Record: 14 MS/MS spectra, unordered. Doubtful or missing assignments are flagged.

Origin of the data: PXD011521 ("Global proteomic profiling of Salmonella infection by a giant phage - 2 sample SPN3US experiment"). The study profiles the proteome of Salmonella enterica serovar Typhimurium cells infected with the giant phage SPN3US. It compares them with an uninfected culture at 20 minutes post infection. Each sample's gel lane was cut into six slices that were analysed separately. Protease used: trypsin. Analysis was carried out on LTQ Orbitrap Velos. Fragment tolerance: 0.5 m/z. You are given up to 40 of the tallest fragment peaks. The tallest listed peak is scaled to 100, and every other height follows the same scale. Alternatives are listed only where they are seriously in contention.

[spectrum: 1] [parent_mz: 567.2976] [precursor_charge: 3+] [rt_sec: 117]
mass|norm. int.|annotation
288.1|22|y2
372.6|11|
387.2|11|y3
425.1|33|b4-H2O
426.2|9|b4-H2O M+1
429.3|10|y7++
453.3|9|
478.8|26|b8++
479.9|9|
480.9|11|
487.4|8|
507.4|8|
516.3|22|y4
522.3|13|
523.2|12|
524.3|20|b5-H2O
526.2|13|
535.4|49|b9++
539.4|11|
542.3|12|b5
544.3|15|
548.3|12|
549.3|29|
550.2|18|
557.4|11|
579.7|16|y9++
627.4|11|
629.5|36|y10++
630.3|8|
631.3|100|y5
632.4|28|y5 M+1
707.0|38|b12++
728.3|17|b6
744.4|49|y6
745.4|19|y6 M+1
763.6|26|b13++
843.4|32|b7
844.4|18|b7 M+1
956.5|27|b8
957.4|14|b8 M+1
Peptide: E[Methyl]EAVVWDILDEVIR [low, 45%] or EE[Methyl]AVVWDILDEVIR [low, 45%]
The peaks do not settle the modification site.
Observed mass: 1698.871 Da

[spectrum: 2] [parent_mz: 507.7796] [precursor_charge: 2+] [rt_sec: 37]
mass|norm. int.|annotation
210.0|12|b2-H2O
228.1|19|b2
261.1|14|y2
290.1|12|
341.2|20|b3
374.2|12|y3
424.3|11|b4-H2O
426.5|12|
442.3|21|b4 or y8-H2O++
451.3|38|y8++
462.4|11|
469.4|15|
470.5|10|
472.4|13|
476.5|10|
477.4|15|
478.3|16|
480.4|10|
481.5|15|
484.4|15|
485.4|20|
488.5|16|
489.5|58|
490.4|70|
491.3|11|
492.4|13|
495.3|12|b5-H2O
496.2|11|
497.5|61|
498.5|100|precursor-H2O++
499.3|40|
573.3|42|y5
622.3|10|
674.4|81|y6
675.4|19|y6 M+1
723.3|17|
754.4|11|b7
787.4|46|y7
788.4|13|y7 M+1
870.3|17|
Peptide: [Acetyl]-ANLTAQINK [fairly high, 85%]
PTMs: acetylation on the N-terminus
Bonds covered: 6 of 8
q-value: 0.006
Observed mass: 1013.545 Da

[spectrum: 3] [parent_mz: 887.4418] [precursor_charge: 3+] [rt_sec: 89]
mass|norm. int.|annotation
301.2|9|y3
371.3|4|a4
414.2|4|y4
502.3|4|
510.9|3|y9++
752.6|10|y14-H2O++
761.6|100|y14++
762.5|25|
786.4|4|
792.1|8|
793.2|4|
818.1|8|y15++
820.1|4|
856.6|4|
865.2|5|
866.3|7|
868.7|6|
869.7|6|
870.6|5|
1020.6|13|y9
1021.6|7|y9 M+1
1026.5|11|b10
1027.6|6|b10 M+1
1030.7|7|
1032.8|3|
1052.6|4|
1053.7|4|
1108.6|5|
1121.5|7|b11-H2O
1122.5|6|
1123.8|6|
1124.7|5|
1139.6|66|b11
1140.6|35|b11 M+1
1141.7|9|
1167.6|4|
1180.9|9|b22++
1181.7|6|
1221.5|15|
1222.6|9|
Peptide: IVDAQGN[Deamidated]DVLIPGTDMPAQYFLPGK [very low, 30%] or IVDAQ[Deamidated]GNDVLIPGTDMPAQYFLPGK [very low, 25%]
The peaks do not settle the modification site.
Observed mass: 2659.304 Da

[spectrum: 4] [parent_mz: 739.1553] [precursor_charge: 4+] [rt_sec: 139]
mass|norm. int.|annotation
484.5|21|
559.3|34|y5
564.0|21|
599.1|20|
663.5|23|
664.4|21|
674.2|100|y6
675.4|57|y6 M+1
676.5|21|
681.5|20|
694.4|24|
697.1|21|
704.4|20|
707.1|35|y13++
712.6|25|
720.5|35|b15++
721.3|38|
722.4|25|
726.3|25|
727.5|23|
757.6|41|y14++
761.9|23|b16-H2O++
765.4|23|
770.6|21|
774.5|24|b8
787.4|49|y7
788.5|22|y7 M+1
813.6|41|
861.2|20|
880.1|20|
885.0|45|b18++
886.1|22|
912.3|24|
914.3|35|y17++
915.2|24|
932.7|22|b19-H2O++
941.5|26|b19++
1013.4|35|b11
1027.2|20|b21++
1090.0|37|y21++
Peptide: IATFGGVQPAALAELTEVLNGLLDGQNLK selected as M+1 [fairly high, 85%]
PTMs: none
Bonds covered: 11 of 28
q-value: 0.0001
Observed mass: 2952.592 Da (M+1 peak)

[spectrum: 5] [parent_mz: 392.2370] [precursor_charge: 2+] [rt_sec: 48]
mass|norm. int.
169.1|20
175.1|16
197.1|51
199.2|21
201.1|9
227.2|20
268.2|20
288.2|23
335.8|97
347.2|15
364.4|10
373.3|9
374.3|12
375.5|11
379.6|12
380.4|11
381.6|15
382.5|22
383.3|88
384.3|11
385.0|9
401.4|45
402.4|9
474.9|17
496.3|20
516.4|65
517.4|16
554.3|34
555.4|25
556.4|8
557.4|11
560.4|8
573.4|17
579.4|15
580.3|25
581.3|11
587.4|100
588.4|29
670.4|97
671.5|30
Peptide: unidentified
Observed mass: 782.459 Da

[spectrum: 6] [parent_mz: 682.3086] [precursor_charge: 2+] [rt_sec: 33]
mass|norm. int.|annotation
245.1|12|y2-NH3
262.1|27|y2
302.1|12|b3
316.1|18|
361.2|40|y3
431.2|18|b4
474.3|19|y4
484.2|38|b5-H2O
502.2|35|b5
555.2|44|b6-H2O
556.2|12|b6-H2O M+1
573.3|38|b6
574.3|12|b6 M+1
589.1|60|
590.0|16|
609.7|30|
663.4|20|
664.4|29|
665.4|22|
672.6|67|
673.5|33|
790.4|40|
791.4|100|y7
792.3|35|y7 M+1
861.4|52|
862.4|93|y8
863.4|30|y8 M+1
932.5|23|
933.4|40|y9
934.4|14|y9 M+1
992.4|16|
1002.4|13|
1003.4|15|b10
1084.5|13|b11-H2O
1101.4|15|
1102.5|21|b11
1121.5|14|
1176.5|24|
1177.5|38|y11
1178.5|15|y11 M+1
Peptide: SVDEAAN[Deamidated]SDIVDK [medium, 70%]
Observed mass: 1362.603 Da

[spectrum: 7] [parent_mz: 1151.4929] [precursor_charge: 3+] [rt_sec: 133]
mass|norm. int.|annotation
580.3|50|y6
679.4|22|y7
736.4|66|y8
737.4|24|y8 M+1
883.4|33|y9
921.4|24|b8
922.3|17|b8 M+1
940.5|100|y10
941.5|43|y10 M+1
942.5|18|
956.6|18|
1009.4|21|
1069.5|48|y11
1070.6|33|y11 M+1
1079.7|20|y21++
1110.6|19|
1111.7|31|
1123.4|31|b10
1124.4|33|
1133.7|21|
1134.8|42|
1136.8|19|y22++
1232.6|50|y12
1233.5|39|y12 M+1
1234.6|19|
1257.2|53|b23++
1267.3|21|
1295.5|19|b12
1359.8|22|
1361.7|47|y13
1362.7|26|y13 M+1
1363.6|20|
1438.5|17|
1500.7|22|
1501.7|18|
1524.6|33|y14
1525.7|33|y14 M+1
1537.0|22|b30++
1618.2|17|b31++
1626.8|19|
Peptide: NDRDGAYESN[Deamidated]GDGFGLSATYEYEGFGVGAAYAK [low, 50%] or N[Deamidated]DRDGAYESNGDGFGLSATYEYEGFGVGAAYAK [very low, 30%] or NDR[Deamidated]DGAYESNGDGFGLSATYEYEGFGVGAAYAK [very low, 15%]
The peaks do not settle the modification site.
Observed mass: 3451.457 Da

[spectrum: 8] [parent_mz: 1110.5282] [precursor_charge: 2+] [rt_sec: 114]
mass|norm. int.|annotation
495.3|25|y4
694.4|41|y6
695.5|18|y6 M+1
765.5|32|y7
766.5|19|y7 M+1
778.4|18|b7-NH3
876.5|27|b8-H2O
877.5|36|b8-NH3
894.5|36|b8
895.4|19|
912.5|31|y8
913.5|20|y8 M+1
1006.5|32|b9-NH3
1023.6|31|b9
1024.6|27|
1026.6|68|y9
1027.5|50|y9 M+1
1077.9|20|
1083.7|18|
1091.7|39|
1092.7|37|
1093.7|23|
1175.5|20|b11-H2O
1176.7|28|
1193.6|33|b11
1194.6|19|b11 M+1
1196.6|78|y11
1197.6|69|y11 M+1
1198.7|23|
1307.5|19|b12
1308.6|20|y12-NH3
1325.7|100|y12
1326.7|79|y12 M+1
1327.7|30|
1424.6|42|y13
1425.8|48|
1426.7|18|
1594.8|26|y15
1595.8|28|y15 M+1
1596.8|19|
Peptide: NTDFFGLVEGLNFAAQYQGK selected as M+1 [very low, 35%] or NTDFFGLVEGLNFAAQ[Deamidated]YQGK [very low, 35%] or NTDFFGLVEGLN[Deamidated]FAAQYQGK [very low, 10%] or NTDFFGLVEGLNFAAQYQ[Deamidated]GK [very low, 5%]
Observed mass: 2219.042 Da (M+1 peak)

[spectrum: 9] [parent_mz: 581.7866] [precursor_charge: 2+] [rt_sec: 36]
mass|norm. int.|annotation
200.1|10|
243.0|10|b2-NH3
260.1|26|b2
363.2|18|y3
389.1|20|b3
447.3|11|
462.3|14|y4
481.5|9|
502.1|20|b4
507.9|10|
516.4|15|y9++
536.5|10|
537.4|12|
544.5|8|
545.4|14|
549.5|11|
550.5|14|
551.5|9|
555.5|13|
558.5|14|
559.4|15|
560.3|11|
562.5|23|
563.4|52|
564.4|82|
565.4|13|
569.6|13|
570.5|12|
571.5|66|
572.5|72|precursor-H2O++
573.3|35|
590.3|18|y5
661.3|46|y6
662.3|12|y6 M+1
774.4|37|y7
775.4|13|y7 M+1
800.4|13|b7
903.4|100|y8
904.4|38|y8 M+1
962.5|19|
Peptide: MQELAQVSQ[Deamidated]K [high, 98%]
PTMs: deamidation on Q9
Bonds covered: 7 of 9
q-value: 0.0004
Observed mass: 1161.559 Da

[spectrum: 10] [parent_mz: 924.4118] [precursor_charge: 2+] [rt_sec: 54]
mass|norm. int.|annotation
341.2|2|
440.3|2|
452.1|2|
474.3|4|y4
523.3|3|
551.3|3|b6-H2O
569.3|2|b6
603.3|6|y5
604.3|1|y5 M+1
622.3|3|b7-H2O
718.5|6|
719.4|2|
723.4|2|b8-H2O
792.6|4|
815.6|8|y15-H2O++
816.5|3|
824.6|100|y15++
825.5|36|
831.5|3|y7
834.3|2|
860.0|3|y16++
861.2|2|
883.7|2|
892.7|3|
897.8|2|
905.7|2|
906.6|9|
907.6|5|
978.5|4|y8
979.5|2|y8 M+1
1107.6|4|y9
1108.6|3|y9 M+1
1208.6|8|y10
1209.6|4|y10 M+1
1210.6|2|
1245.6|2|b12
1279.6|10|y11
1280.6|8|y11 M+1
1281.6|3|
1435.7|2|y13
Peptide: EAPN[Deamidated]GVATEM[Oxidation]LDEGLER [fairly high, 95%]
PTMs: deamidation on N4 and oxidation on M10
Bonds covered: 10 of 16
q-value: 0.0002
Observed mass: 1846.809 Da

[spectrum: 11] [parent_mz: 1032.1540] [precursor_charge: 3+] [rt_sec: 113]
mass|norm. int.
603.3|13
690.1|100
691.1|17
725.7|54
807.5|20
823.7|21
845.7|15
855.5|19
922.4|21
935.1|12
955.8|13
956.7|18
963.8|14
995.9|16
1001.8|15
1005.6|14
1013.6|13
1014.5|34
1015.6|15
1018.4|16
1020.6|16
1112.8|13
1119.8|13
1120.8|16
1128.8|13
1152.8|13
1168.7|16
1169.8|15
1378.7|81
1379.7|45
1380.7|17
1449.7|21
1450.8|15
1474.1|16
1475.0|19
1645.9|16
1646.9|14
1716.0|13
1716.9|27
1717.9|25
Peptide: unknown
Observed mass: 3093.440 Da

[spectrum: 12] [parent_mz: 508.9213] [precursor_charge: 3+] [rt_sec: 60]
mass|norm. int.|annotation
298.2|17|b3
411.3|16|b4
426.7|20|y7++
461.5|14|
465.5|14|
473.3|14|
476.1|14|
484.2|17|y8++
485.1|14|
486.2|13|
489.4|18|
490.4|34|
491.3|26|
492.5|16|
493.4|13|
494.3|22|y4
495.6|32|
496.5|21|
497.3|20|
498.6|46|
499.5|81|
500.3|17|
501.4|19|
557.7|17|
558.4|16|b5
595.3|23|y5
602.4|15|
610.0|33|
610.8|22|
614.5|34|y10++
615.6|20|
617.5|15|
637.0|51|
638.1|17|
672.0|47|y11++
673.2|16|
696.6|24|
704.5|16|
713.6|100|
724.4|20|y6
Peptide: [Delta:H(2)C(2)]-VGDLFDKETFAEK [medium, 80%]
Observed mass: 1523.742 Da

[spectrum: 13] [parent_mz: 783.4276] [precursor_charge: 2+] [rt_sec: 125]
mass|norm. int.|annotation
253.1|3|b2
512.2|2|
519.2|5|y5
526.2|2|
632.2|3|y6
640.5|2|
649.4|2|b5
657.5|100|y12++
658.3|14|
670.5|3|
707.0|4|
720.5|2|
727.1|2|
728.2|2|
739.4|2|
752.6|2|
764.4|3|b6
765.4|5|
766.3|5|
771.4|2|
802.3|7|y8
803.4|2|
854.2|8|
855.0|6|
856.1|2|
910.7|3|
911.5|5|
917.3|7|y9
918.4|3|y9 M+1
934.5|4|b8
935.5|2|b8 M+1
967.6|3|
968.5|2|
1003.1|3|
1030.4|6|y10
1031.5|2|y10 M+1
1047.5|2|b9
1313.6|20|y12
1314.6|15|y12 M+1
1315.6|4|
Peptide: [Delta:H(2)C(2)]-LLPWIDGLLDAGEK [very low, 35%]
Observed mass: 1564.841 Da

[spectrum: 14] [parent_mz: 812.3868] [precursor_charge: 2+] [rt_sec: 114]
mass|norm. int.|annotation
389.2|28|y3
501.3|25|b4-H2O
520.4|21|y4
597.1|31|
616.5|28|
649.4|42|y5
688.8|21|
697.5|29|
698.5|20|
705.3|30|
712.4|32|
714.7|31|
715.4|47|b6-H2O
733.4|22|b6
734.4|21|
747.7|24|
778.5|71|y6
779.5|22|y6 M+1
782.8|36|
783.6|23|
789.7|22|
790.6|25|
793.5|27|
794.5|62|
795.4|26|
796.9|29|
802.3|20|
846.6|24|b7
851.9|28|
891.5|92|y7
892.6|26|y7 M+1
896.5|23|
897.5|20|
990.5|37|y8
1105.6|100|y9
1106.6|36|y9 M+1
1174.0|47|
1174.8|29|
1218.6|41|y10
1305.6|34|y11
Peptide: [Acetyl]-EFSIDVLEEMLEK [very low, 25%]
Observed mass: 1622.759 Da